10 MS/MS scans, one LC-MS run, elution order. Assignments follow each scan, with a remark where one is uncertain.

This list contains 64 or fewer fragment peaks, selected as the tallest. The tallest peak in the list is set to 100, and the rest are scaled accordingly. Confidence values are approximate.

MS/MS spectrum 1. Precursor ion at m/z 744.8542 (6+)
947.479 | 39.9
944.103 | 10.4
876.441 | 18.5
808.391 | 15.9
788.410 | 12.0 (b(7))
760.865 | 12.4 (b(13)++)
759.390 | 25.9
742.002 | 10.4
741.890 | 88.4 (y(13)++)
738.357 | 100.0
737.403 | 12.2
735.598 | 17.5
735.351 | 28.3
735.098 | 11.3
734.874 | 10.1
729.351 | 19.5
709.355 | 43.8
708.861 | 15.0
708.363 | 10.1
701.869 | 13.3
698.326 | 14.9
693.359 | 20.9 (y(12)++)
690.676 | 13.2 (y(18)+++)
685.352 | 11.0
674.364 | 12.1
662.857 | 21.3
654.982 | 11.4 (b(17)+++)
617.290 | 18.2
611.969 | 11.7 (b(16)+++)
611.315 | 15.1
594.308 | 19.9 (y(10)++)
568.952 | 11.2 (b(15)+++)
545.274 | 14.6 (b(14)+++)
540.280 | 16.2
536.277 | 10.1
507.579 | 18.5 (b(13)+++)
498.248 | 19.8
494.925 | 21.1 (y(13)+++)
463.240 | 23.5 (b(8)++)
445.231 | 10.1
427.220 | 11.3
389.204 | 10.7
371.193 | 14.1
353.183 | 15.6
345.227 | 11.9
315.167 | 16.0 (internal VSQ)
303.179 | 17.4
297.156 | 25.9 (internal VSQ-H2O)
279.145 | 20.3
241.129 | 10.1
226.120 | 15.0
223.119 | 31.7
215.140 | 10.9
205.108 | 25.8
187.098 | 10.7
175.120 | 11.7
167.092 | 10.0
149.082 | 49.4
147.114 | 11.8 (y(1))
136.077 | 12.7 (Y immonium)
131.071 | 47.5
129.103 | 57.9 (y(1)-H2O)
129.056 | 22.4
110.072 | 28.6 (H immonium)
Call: NRPGLSYHYAHSHLAEEEGEDKEDSQPPTPVSQRSEEQK with an M+2 precursor
Confidence: 85%
Close rivals: none close
Molecular formula: C188H285N57O70 | From protein: Zinc finger protein ubi-d4 (DPF2, Q92785)

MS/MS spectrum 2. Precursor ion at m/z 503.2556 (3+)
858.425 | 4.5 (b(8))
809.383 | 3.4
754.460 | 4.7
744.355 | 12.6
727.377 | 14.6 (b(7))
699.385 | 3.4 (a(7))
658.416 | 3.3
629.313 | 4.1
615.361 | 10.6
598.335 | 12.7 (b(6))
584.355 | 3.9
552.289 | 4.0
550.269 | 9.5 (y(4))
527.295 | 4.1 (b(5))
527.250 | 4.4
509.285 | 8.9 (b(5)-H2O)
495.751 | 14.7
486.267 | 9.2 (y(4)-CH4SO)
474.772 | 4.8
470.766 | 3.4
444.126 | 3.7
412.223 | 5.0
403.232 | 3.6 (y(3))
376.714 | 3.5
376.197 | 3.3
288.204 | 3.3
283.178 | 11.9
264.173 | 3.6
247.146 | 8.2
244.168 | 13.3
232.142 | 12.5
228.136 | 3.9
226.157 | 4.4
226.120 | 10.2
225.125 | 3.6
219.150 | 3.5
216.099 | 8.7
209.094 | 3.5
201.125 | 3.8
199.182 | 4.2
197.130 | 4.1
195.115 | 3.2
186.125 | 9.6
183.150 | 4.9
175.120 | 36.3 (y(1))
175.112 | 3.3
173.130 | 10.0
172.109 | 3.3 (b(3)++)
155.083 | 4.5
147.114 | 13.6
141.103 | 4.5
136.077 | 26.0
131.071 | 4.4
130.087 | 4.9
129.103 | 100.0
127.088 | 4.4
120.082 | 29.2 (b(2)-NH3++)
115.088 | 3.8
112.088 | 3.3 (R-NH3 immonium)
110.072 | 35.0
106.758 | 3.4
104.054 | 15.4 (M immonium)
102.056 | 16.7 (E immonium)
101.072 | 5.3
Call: RVSPSAEMVM(ox)IDR with an M+1 precursor
Confidence: 99%
Close rivals: none close
Molecular formula: C61H107N19O21S2 | From protein: BRD4-interacting chromatin-remodeling complex-associated protein (BICRA, Q9NZM4)

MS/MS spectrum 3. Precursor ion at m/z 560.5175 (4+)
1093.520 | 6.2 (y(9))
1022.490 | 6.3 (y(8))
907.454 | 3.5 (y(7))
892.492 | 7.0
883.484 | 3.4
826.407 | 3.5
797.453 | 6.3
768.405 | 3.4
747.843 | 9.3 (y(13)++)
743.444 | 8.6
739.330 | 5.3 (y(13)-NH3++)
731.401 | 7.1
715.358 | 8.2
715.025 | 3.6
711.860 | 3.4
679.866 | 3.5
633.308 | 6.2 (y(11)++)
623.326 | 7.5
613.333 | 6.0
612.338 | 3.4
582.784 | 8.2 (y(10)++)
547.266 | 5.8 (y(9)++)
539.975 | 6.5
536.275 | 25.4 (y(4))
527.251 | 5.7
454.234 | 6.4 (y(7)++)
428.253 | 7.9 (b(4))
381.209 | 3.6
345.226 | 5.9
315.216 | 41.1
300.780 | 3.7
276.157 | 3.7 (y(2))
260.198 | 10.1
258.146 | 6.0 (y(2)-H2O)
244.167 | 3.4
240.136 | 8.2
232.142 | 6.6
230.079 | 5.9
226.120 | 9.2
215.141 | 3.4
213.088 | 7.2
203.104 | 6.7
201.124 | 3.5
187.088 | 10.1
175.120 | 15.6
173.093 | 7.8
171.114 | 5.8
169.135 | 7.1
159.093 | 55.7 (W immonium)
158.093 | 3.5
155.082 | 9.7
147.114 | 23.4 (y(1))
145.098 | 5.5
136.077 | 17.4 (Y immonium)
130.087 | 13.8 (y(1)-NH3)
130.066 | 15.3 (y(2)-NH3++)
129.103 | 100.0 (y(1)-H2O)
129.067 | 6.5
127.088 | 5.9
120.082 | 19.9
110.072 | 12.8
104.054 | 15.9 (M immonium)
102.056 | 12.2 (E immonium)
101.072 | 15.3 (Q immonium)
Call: KLGEMWNN(deam)TAADDKQPYEK
Confidence: 55%
Close rivals: KLGEMWN(deam)NTAADDKQPYEK, probability 40%
Positional isomers that this scan does not fully resolve.
From protein: High mobility group protein B1 (HMGB1, P09429)

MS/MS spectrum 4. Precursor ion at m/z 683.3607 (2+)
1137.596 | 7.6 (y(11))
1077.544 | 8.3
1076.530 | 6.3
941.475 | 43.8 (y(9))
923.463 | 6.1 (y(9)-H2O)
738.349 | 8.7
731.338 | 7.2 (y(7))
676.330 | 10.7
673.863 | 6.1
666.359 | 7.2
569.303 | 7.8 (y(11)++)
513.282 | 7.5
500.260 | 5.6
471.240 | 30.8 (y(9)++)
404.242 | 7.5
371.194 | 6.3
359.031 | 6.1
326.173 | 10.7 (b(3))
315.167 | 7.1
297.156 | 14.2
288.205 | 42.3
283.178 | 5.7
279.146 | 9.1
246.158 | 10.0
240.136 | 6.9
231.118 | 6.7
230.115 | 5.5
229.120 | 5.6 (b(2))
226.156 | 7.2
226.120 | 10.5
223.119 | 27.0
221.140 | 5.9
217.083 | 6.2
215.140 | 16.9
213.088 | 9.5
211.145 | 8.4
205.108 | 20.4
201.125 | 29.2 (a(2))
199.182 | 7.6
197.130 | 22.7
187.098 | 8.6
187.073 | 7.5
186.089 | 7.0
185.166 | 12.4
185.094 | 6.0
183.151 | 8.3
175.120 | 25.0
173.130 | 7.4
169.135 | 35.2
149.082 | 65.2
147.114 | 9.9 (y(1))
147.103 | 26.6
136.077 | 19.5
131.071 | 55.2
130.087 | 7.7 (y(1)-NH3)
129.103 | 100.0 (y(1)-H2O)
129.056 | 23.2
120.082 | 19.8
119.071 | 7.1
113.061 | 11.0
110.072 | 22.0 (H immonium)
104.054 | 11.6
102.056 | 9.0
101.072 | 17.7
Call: DIPVPLSHSTN(deam)GK
Confidence: 35%
Close rivals: none close

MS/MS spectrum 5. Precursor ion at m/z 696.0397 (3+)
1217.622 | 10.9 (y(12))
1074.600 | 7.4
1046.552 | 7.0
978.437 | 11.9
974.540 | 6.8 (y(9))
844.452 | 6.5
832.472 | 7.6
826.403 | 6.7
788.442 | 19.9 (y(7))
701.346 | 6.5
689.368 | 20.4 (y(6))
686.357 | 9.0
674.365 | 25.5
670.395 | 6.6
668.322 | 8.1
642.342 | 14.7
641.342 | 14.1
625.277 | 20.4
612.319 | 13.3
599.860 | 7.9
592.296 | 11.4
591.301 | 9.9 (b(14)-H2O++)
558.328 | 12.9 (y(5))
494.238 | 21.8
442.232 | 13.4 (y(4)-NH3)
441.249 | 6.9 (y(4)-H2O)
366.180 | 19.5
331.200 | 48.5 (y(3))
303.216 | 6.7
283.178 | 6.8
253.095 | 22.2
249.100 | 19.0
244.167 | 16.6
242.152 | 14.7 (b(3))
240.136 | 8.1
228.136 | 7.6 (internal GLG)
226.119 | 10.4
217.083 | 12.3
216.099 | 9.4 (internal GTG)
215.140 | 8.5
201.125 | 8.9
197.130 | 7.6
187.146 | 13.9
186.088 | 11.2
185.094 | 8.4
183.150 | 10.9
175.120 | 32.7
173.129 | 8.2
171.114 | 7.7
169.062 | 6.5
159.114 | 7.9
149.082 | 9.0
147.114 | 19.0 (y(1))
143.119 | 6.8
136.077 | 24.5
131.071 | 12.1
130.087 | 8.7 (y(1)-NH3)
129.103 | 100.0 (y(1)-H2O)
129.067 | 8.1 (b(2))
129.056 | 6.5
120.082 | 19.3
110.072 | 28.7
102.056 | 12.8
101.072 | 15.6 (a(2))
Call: AGLGTGGQKVN(deam)GASVVMVQPSK
Confidence: 90%
Close rivals: none close
Molecular formula: C88H152N26O30S | From protein: Zinc finger protein 687 (ZNF687, Q8N1G0)

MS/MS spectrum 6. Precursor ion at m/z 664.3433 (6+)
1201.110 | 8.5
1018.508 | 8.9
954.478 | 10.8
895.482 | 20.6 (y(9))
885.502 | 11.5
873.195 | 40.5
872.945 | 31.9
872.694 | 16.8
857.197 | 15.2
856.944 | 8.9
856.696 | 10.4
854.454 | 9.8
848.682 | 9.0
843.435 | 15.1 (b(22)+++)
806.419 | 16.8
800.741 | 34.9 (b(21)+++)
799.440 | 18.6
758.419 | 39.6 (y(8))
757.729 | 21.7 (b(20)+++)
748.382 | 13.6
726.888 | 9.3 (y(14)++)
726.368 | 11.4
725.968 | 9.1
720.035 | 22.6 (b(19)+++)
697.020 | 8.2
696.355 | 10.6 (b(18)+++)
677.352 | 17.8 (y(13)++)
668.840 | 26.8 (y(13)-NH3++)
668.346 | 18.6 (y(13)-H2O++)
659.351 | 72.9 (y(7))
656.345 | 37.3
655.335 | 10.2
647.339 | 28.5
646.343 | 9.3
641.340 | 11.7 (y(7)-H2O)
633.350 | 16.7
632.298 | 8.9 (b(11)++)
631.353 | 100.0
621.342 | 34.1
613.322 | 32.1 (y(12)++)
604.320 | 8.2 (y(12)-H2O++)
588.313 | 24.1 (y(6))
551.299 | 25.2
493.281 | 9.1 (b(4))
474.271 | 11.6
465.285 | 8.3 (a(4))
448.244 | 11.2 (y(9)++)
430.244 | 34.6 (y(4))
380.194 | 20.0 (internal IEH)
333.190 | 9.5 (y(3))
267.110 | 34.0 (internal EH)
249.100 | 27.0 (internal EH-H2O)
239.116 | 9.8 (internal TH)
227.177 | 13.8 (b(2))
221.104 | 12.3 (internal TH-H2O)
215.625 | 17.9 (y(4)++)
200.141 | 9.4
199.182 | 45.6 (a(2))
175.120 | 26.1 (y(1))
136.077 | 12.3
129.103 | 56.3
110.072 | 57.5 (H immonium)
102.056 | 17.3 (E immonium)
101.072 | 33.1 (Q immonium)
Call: LIEHPSSSHQM(ox)LSEIRPQAIEQVQTQTHVASAPASR with an M+1 precursor
Confidence: 60%
Close rivals: LIEHPSSSHQM(ox)LSEIRPQ(deam)AIEQVQTQTHVASAPASR, probability 20%; LIEHPSSSHQM(ox)LSEIRPQAIEQ(deam)VQTQTHVASAPASR, probability 5%
From protein: AT-rich interactive domain-containing protein 2 (ARID2, Q68CP9)

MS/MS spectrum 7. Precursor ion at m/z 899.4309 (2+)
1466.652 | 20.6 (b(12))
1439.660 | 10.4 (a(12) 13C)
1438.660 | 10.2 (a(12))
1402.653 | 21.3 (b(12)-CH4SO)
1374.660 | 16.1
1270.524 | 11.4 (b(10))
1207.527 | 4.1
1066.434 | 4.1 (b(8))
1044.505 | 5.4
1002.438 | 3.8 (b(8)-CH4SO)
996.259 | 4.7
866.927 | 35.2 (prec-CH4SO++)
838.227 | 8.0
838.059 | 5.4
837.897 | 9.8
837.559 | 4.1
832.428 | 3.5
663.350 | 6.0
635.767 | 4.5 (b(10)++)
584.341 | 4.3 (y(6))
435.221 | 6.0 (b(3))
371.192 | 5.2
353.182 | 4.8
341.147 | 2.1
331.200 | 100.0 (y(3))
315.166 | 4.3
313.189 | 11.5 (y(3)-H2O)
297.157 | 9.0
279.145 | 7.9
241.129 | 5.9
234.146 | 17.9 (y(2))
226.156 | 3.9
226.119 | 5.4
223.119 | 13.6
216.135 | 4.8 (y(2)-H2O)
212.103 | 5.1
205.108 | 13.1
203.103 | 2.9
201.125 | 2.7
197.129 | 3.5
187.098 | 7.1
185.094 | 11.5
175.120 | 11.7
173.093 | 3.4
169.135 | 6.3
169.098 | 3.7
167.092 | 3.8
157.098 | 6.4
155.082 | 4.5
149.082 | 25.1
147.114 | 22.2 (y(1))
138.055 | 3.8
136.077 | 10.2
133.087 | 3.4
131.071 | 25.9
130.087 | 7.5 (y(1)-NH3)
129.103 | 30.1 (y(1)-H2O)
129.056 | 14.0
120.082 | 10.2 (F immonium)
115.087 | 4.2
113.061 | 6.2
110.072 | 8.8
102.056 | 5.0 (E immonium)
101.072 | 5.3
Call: MFRPM(ox)EEEFGPVPSK with an M+1 precursor
Confidence: 95%
Close rivals: none close
Molecular formula: C80H121N19O24S2 | From protein: Grainyhead-like protein 2 homolog (GRHL2, Q6ISB3)

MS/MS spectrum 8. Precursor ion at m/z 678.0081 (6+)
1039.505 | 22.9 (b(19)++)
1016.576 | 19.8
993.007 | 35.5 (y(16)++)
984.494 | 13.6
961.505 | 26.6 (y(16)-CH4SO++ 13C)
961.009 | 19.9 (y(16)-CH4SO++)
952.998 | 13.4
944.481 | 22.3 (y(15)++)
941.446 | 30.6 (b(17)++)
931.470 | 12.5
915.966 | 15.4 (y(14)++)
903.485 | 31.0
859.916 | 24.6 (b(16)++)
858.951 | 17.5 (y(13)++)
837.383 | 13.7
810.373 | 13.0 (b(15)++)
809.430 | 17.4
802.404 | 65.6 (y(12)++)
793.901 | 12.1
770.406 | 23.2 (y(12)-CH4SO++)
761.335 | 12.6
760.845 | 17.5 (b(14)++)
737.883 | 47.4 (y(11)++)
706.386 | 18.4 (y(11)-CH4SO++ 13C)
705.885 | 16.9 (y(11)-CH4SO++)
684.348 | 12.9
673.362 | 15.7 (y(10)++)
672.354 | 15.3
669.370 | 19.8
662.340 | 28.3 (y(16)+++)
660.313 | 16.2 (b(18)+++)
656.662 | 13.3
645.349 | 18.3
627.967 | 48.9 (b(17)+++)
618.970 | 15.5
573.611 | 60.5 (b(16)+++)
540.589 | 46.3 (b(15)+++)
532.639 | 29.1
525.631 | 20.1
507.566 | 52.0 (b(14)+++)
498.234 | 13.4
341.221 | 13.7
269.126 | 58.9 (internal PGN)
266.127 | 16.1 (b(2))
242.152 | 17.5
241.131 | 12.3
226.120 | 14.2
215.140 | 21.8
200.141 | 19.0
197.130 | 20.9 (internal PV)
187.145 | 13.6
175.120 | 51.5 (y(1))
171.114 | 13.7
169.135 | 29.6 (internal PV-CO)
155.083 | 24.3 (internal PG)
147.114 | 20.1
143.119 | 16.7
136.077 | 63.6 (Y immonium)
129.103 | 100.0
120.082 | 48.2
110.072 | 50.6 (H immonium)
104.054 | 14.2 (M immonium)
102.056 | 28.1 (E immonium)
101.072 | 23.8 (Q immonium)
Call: HQGTVTEDKN(deam)NASHVVYPVPGNLEEEEWVRPVM(ox)KR with an M+1 precursor
Confidence: 50%
Close rivals: HQGTVTEDKNN(deam)ASHVVYPVPGNLEEEEWVRPVM(ox)KR with an M+1 precursor, probability 40%
From protein: SWI/SNF complex subunit SMARCC2 (SMARCC2, Q8TAQ2)

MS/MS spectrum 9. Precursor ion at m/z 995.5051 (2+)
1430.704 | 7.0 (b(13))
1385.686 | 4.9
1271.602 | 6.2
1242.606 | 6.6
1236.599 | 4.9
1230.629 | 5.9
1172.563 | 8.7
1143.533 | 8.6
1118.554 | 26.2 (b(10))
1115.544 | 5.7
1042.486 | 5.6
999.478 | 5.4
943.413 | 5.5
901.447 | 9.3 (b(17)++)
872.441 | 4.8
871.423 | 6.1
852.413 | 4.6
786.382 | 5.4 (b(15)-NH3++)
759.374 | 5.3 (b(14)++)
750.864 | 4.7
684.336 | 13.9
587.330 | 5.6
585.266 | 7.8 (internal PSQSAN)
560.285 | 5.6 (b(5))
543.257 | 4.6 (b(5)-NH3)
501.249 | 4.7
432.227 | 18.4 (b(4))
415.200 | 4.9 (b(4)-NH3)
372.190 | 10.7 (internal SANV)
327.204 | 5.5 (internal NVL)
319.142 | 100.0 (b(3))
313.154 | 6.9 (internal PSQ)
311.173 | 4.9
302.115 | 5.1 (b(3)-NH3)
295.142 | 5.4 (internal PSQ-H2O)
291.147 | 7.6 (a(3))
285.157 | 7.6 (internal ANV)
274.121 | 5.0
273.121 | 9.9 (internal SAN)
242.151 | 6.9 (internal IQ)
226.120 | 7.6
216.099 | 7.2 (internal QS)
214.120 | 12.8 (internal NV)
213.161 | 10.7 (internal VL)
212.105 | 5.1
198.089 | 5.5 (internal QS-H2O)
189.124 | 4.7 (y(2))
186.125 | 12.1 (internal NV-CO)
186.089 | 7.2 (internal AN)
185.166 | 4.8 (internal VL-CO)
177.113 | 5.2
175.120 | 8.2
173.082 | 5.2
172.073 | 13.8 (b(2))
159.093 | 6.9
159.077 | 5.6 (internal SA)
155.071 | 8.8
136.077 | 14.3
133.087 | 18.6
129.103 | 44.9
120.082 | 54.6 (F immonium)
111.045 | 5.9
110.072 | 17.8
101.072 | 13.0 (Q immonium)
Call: NGFIQSLKDDPSQSANVLG
Confidence: 90%
Close rivals: none close
Molecular formula: C85H136N24O31 | From protein: Immunoglobulin G-binding protein A (spa, P38507)

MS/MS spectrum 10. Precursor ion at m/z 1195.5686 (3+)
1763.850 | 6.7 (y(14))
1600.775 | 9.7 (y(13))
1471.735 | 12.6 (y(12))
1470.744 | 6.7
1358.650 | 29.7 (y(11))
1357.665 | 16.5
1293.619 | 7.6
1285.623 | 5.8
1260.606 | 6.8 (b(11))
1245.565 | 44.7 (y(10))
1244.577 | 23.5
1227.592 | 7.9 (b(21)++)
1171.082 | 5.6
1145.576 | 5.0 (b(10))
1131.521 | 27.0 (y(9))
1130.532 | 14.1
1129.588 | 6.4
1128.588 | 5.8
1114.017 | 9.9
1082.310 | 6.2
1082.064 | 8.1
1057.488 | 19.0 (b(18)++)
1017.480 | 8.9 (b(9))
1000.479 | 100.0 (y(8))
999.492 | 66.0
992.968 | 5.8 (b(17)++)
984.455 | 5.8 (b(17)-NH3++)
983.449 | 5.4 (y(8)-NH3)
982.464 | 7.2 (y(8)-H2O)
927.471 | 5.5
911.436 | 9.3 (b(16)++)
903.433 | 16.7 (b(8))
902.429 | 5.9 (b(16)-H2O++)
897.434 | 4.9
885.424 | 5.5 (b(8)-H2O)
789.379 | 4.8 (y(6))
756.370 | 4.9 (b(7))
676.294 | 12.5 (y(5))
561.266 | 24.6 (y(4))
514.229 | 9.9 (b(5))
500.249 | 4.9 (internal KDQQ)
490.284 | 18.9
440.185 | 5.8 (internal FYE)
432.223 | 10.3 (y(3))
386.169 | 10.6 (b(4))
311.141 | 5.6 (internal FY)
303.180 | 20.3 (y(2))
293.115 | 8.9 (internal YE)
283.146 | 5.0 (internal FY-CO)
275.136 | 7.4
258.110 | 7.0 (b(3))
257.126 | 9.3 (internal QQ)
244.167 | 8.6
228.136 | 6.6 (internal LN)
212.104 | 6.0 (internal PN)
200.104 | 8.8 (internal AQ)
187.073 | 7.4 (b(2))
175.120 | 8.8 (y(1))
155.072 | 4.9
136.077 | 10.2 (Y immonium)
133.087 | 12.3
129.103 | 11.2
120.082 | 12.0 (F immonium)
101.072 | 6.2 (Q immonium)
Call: ADAQQNKFNKDQQSAFYEILNMPNLN(deam)EEQR
Confidence: 98%
Close rivals: none close
Molecular formula: C153H234N44O54S | From protein: Immunoglobulin G-binding protein A (spa, P38507)

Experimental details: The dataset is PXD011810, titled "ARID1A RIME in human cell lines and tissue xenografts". Sample source (organism): Homo sapiens. The study identifies chromatin-bound proteins interacting with ARID1A, BRG1 and estrogen receptor alpha in MCF7 breast cancer cells, and with estrogen receptor alpha in ER-positive patient-derived xenografts, using RIME (rapid immunoprecipitation mass spectrometry of endogenous proteins). IgG pull-downs serve as controls, and xenograft samples were quantified by TMT-multiplexed qPLEX-RIME. DSG and formaldehyde double crosslinking, chromatin isolation, antibody immunoprecipitation with Protein A Dynabeads, on-bead trypsin digestion, C18 cleanup; non-quantitative runs on Q Exactive HF with data-dependent top-10 HCD MS2. Conditions of this sample: treatment: BRG1 immunoprecipitation; extract: chromatin-bound proteins (RIME); method: Q Exactive HF, data-dependent MS2, label-free. The proteins underwent trypsin digestion. Fragmentation by HCD.